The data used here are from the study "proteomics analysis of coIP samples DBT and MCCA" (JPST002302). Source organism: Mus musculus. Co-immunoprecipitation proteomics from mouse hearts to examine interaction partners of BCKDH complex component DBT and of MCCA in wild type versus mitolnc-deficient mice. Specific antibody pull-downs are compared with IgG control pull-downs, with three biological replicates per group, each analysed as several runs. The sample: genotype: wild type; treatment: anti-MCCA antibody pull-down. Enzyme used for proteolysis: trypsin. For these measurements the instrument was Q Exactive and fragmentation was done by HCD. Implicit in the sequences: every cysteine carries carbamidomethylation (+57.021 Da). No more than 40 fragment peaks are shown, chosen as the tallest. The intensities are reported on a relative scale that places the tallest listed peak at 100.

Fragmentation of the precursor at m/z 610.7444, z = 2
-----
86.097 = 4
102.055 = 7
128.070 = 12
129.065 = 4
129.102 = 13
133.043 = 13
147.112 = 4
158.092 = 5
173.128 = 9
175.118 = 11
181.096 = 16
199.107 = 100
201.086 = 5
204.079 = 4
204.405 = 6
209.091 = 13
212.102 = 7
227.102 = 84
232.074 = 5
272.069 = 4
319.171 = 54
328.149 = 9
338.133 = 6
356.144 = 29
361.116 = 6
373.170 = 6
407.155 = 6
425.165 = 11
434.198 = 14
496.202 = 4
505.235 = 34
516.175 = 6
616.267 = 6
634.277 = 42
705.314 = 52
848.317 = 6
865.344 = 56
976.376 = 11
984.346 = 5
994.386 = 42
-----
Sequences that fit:
1. (+26)-EAECAEADSGR: 85%
Modified residues: an acetaldehyde adduct on the N-terminus | Calculated mass: 1219.4775 Da | Mass error: -2.7 ppm | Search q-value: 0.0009 | Neutral mass: 1219.474 Da
Ions assigned:
199.107	a2
227.102	b2
865.344	y8
319.171	y3
705.314	y7
994.386	y9
634.277	y6
505.235	y5
356.144	b3
434.198	y4
133.043	imm. C(cam)
209.091	b2-H2O
128.070	a1
976.376	y9-H2O
175.118	y1
328.149	a3
102.055	imm. E
848.317	y8-NH3
616.267	y6-H2O
338.133	b3-H2O
361.116	int AEC
516.175	b4
201.086	int AE
158.092	y1-NH3
232.074	int CA
204.079	int CA-CO